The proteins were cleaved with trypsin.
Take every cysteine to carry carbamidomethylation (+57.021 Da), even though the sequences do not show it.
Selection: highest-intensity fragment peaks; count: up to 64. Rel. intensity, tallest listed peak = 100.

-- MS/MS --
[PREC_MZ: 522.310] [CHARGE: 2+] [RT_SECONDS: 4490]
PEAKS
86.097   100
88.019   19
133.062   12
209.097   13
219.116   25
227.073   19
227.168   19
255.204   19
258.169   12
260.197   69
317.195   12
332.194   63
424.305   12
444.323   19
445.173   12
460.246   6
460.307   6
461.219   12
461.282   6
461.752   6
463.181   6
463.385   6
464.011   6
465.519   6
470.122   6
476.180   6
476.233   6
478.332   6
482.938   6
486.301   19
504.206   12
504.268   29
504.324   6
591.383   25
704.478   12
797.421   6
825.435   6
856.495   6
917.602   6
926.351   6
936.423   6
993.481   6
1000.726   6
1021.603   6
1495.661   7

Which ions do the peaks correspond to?
Imm-L/I at 86.097; b2 at 227.073; y2 at 260.197; y4 at 444.323; y5 at 591.383; y6 at 704.478

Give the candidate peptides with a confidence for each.
1. [Gln->pyro-Glu]-QDIIFAILK (near certain)

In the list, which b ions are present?
b2.